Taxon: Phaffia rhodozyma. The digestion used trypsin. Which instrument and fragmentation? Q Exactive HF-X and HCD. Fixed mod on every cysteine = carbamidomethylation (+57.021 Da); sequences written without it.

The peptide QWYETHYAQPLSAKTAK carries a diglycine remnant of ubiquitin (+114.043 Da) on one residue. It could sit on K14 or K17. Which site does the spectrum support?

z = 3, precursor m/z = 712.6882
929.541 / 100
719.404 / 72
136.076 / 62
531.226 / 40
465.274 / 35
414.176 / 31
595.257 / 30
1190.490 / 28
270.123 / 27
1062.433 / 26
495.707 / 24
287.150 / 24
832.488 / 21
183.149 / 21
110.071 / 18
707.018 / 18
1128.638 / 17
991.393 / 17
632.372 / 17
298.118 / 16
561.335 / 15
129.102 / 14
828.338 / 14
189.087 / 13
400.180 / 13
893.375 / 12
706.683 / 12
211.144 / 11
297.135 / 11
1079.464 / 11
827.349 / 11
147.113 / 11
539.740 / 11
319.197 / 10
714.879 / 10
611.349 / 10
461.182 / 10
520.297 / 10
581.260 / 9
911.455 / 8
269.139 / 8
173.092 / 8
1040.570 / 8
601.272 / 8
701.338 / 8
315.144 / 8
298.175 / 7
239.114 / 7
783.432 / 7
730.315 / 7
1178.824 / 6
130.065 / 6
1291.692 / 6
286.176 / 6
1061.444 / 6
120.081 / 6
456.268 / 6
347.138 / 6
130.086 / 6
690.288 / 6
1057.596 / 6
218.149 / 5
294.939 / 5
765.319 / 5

The site is K14, that is, QWYETHYAQPLSAK[+114.0429]TAK. A modification at K14 accounts for y1 at 147.113, y2 at 218.149 and y3 at 319.197, whereas one at K17 does not.

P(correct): 99%
Labelled peaks: 147.113 (y1); 218.149 (y2); 319.197 (y3); 561.335 (y4); 632.372 (y5); 719.404 (y6); 832.488 (y7); 929.541 (y8); 465.274 (y8++); 1057.596 (y9); 1128.638 (y10); 1291.692 (y11); 714.879 (y12++); 911.455 (y15++); 315.144 (b2); 1079.464 (b8); 129.102 (y1-H2O); 130.086 (y1-NH3); 456.268 (y8-H2O++); 1040.570 (y9-NH3); 520.297 (y9-H2O++); 297.135 (b2-H2O); 298.118 (b2-NH3); 461.182 (b3-NH3); 690.288 (b5-H2O); 827.349 (b6-H2O); 828.338 (b6-NH3); 414.176 (b6-H2O++); 991.393 (b7-NH3); 495.707 (b7-H2O++); 1061.444 (b8-H2O); 1062.433 (b8-NH3); 531.226 (b8-H2O++); 1190.490 (b9-NH3); 595.257 (b9-H2O++); 287.150 (a2); 706.683 (parent-H2O+++); 707.018 (parent-NH3+++); 173.092 (TA internal); 183.149 (PL-CO internal); 211.144 (PL internal); 239.114 (TH internal); 298.175 (PLS internal); 611.349 (PLSAK[+114.0429] internal); 110.071 (immonium H); 136.076 (immonium Y)